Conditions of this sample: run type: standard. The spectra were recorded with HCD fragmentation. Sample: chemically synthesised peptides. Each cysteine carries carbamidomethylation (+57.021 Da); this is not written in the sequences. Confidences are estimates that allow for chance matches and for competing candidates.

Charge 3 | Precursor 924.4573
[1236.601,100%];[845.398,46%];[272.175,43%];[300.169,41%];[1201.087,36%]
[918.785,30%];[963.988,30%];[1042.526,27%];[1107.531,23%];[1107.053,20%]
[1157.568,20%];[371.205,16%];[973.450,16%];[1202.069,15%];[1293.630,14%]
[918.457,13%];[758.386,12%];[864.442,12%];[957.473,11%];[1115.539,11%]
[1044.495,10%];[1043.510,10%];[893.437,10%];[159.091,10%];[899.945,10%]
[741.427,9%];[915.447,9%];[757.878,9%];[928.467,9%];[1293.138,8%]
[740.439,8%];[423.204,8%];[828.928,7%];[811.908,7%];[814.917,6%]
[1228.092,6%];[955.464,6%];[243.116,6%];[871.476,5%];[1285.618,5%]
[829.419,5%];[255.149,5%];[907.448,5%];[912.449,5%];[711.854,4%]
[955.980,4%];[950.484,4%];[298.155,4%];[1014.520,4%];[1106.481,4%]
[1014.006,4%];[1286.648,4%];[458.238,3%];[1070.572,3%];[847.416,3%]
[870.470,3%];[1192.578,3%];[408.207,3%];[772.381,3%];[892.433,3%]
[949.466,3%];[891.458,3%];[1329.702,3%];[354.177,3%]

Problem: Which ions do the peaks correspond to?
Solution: 408.207 y4; 845.398 y8; 423.204 y8^2; 973.450 y10; 1044.495 y11; 1115.539 y12; 1285.618 y14; 711.854 y15^2; 811.908 y17^2; 893.437 y18^2; 957.473 y19^2; 1014.006 y20^2; 1042.526 y21^2; 1107.053 y22^2; 1157.568 y23^2; 1201.087 y24^2; 1293.138 y26^2; 300.169 b2; 371.205 b3; 458.238 b4; 1236.601 b11; 772.381 b14^2; 828.928 b15^2; 864.442 b16^2; 899.945 b17^2; 928.467 b18^2; 963.988 b19^2; 955.464 y10-H2O; 1192.578 y24-NH3^2; 1228.092 y25-NH3^2; 891.458 b17-NH3^2; 272.175 a2; 918.457 prec-H2O^3; 918.785 prec-NH3^3; 159.091 imm W; 1293.630 y26^2 13C

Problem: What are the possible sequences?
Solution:
* WLASTEGLQYSLHGLAAGAPPQDSSSK	0.99

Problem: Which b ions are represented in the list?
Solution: b2, b3, b4, b11, b14, b15, b16, b17, b18 and b19.

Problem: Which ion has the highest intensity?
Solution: At m/z 1236.601 the ion is b11, which denotes the first 11 residues (WLASTEGLQYS), charge 1+.